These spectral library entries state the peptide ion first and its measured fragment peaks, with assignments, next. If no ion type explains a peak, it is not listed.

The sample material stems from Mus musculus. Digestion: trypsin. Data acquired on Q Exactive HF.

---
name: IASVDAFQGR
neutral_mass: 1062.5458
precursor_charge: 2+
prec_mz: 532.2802
MZ: [101.071, 112.087, 120.081, 157.133, 158.093, 159.077, 159.113, 169.098, 175.119, 185.128, 187.108, 232.140, 254.149, 272.160, 343.172, 360.198, 507.268, 578.305, 676.311, 693.333, 792.401, 879.432, 950.472]
y: [9, 6, 39, 43, 14, 9, 23, 8, 51, 33, 10, 7, 21, 11, 4, 9, 19, 100, 4, 80, 11, 72, 35]
annotation: ["imm. Q", "imm. R-NH3", "imm. F", "a(2)", "y(1)-NH3", "internal AS", "internal SV-CO", "internal SV-H2O", "y(1)", "b(2)", "internal SV", "y(2)", "b(3)-H2O", "b(3)", "y(3)-NH3", "y(3)", "y(4)", "y(5)", "y(6)-NH3", "y(6)", "y(7)", "y(8)", "y(9)"]
Estimated probability: 0.99

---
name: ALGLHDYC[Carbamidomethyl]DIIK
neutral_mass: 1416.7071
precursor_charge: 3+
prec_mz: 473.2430
MZ: [110.072, 129.102, 130.086, 136.076, 147.113, 157.134, 185.129, 187.144, 242.150, 260.197, 308.172, 423.199, 439.127, 554.155, 926.423, 1063.490]
y: [65, 57, 42, 52, 54, 100, 17, 10, 7, 19, 10, 13, 8, 15, 17, 17]
annotation: ["imm. H", "y(1)-H2O", "y(1)-NH3", "imm. Y", "y(1)", "a(2)", "b(2)", "y(3)++", "b(3)", "y(2)", "internal GLH", "internal GLHD", "internal DYC[Carbamidomethyl]", "internal DYC[Carbamidomethyl]D", "y(7)", "y(8)"]
Estimated probability: 0.99

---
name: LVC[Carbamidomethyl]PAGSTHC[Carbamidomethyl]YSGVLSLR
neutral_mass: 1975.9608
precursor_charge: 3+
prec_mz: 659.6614
MZ: [110.072, 133.043, 136.076, 141.102, 158.092, 169.097, 173.128, 175.119, 185.165, 201.123, 213.160, 226.119, 298.098, 329.129, 375.236, 488.317, 551.259, 596.309, 644.406, 718.843, 731.441, 802.896, 874.412, 894.503, 1054.534, 1191.604, 1292.647]
y: [25, 70, 24, 6, 4, 6, 5, 26, 74, 6, 36, 6, 4, 6, 7, 14, 4, 6, 19, 5, 50, 7, 5, 67, 100, 30, 14]
annotation: ["imm. H", "imm. C(cam)", "imm. Y", "internal PA-CO", "y(1)-NH3", "internal PA", "internal LS-CO", "y(1)", "a(2)", "internal LS", "b(2)", "internal PAG", "internal HC[Carbamidomethyl]", "internal C[Carbamidomethyl]PA", "y(3)", "y(4)", "internal PAGSTH", "y(10)++", "y(6)", "y(13)++", "y(7)", "y(15)++", "y(16)-NH3++", "y(8)", "y(9)", "y(10)", "y(11)"]
Estimated probability: 0.99

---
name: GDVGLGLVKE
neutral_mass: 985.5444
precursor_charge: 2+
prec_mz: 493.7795
MZ: [102.055, 130.050, 145.061, 148.060, 173.056, 228.135, 254.113, 258.142, 259.129, 270.182, 272.125, 276.155, 284.197, 327.203, 329.146, 341.218, 375.224, 545.327, 658.406, 715.436]
y: [14, 31, 9, 59, 14, 27, 7, 6, 18, 13, 10, 100, 10, 16, 10, 23, 24, 29, 4, 42]
annotation: ["imm. E", "y(1)-H2O", "a(2)", "y(1)", "b(2)", "internal GLG", "b(3)-H2O", "y(2)-H2O", "y(2)-NH3", "internal VGL", "b(3)", "y(2)", "internal LGL", "internal VGLG", "b(4)", "internal GLGL", "y(3)", "y(5)", "y(6)", "y(7)"]
Estimated probability: 0.99